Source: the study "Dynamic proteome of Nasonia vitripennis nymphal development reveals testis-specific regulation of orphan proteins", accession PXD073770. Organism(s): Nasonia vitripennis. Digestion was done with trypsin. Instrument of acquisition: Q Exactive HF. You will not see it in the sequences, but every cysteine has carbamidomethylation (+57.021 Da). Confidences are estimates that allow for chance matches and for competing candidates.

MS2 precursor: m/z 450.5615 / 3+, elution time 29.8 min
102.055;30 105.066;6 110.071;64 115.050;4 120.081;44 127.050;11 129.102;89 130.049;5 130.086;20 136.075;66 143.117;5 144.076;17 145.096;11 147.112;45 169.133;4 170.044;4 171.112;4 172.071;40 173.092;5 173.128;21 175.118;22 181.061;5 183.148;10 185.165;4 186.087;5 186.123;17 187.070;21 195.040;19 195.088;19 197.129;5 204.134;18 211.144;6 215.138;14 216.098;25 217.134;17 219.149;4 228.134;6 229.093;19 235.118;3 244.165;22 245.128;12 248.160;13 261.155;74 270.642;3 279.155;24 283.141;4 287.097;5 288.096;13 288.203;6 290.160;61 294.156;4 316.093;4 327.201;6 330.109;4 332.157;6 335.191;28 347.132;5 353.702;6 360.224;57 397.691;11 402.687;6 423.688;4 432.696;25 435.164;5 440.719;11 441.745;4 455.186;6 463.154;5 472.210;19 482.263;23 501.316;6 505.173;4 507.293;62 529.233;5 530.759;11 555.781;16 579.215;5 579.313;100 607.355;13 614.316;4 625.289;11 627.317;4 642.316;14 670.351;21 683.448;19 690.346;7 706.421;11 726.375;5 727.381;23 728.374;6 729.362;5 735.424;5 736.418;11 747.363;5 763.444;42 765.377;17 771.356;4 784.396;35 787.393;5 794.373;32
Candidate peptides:
1) GKDGNLGEPFSTK, near certain
Monoisotopic mass: 1348.6623 Da; Precursor error: +0.3 ppm; Intensity explained: 33%; Bond coverage: 9 of 12; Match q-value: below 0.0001; Protein match: Serine protease K12H4.7 (A0A7M7QNF4); Position in protein: 28-40; Precursor neutral mass: 1348.663 Da
Peak annotations:
579.31 → y5
129.10 → y1-H2O
290.16 → y5++
147.11 → y1
120.08 → imm F
102.06 → imm E
335.19 → y3
482.26 → y4
130.09 → y1-NH3
472.21 → b5
765.38 → y7
186.12 → b2
642.32 → b7
248.16 → y2
625.29 → b7-NH3
690.35 → y6-H2O
455.19 → b5-NH3
332.16 → int(PFS)
287.10 → int(DGN)
747.36 → y7-H2O
283.14 → b3-H2O
771.36 → b8
Probable second peptide in the scan: HGVVSFVR, 2+, precursor 450.76. Ions: y1 175.12, b2 195.09, b3 294.16, y5 607.36, y6 706.42, y7 763.44